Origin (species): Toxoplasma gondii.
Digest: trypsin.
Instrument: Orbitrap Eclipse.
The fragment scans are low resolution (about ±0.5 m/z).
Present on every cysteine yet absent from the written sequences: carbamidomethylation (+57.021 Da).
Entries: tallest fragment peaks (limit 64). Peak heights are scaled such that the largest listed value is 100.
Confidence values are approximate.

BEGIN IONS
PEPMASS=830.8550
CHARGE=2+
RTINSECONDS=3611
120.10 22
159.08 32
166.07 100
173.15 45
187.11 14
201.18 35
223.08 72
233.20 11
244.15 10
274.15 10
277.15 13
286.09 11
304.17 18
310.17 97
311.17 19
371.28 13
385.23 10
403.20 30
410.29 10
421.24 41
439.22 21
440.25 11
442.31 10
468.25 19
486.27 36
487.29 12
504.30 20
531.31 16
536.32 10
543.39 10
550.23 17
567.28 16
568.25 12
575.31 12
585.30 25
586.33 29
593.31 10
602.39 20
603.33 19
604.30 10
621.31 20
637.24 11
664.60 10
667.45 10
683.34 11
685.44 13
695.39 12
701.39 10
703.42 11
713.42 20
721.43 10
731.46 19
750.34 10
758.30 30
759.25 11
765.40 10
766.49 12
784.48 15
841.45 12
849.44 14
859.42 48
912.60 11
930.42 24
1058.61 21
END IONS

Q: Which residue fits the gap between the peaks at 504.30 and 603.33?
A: Delta = 99.03; match: valine (V) (residue mass 99.07).

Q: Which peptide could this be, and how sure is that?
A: TVSTDVGAATGDFESGM(ox), probability 0.99

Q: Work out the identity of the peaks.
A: 166.07 y1, 223.08 y2, 310.17 y3, 439.22 y4, 586.33 y5, 701.39 y6, 758.30 y7, 859.42 y8, 930.42 y9, 1058.61 y11, 201.18 b2, 504.30 b5, 603.33 b6, 731.46 b8, 421.24 y4-H2O, 683.34 y6-H2O, 371.28 b4-H2O, 486.27 b5-H2O, 585.30 b6-H2O, 713.42 b8-H2O, 784.48 b9-H2O, 173.15 a2, 575.31 a6, 703.42 a8, 120.10 immonium F, 487.29 b5-H2O isotope, 759.25 y7 isotope

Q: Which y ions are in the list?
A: y1, y2, y3, y4, y5, y6, y7, y8, y9 and y11.

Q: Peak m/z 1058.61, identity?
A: For m/z 1058.61, the assignment is y11: the last 11 residues (GAATGDFESGM), charge 1+.

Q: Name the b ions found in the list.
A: b2, b5, b6 and b8.